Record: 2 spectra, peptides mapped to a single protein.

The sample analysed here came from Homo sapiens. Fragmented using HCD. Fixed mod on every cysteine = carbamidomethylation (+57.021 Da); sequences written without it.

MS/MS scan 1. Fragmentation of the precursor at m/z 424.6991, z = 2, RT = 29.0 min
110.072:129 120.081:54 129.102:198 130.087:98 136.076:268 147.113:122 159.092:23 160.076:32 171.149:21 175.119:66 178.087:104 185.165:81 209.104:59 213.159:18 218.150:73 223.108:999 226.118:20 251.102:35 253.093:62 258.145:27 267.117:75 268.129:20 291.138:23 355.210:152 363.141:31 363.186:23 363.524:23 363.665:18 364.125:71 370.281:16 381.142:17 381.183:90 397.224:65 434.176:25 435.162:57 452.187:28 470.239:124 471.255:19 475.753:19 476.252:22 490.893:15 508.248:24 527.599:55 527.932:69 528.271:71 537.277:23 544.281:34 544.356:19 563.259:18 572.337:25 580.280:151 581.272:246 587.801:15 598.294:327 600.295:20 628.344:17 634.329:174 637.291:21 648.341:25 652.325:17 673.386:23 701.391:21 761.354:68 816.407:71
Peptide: SYQDHAK (near certain, 99%)
Annotated peaks:
110.072 129 immonium H
120.081 54 ?
129.102 198 y1-H2O
130.087 98 y1-NH3
136.076 268 immonium Y
147.113 122 y1
159.092 23 ?
160.076 32 ?
171.149 21 ?
175.119 66 ?
178.087 104 ?
185.165 81 ?
209.104 59 int(HA)
213.159 18 ?
218.150 73 y2
223.108 999 a2
226.118 20 ?
251.102 35 b2
253.093 62 int(DH)
258.145 27 ?
267.117 75 ?
268.129 20 ?
291.138 23 y5-NH3²⁺
355.210 152 y3
363.141 31 ?
363.186 23 ?
363.524 23 ?
363.665 18 ?
364.125 71 ?
370.281 16 ?
381.142 17 ?
381.183 90 y6²⁺
397.224 65 ?
434.176 25 ?
435.162 57 ?
452.187 28 int(QDHA)
470.239 124 y4
471.255 19 ?
475.753 19 ?
476.252 22 ?
490.893 15 ?
508.248 24 ?
527.599 55 ?
527.932 69 ?
528.271 71 ?
537.277 23 ?
544.281 34 ?
544.356 19 ?
563.259 18 ?
572.337 25 ?
580.280 151 y5-H2O
581.272 246 y5-NH3
587.801 15 ?
598.294 327 y5
600.295 20 ?
628.344 17 ?
634.329 174 ?
637.291 21 ?
648.341 25 ?
652.325 17 ?
673.386 23 ?
701.391 21 ?
761.354 68 y6
816.407 71 ?

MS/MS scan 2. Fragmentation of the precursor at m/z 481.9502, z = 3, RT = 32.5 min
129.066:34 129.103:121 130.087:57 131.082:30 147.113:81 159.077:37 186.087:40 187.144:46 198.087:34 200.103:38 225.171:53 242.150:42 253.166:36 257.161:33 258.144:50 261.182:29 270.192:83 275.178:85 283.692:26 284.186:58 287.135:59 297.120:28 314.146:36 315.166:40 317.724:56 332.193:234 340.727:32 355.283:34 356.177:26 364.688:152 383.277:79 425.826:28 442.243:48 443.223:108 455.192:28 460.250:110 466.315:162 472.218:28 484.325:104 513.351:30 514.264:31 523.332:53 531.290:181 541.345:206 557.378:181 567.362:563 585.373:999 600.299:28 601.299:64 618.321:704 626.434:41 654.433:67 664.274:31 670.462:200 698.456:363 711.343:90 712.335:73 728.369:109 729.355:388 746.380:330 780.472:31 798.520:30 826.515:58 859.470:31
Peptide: RLLTTLQSAQGQK (near certain, 99%)
Annotated peaks:
129.066 34 ?
129.103 121 y1-H2O
130.087 57 y1-NH3
131.082 30 int(SA-CO)
147.113 81 y1
159.077 37 int(SA)
186.087 40 int(QG)
187.144 46 ?
198.087 34 ?
200.103 38 int(AQ)
225.171 53 ?
242.150 42 int(LQ)
253.166 36 b2-NH3
257.161 33 y2-H2O
258.144 50 y2-NH3
261.182 29 ?
270.192 83 b2
275.178 85 ?
283.692 26 ?
284.186 58 b5-H2O²⁺
287.135 59 int(QSA)
297.120 28 ?
314.146 36 int(QGQ)
315.166 40 y3-NH3
317.724 56 ?
332.193 234 y3
340.727 32 b6-H2O²⁺
355.283 34 a3
356.177 26 ?
364.688 152 y7-H2O²⁺
383.277 79 b3
425.826 28 ?
442.243 48 y4-H2O
443.223 108 y4-NH3
455.192 28 ?
460.250 110 y4
466.315 162 b4-H2O
472.218 28 ?
484.325 104 b4
513.351 30 ?
514.264 31 y5-NH3
523.332 53 ?
531.290 181 y5
541.345 206 ?
557.378 181 a5
567.362 563 b5-H2O
585.373 999 b5
600.299 28 ?
601.299 64 y6-NH3
618.321 704 y6
626.434 41 ?
654.433 67 ?
664.274 31 ?
670.462 200 a6
698.456 363 b6
711.343 90 ?
712.335 73 ?
728.369 109 y7-H2O
729.355 388 y7-NH3
746.380 330 y7
780.472 31 ?
798.520 30 a7
826.515 58 b7
859.470 31 y8

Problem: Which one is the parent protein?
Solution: Deoxyribonuclease-2-beta (DNASE2B, Q8WZ79).

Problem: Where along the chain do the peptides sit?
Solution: RLLTTLQSAQGQK (224-236), SYQDHAK (301-307).

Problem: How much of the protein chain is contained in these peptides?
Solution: 20 of the 361 residues, or 6%.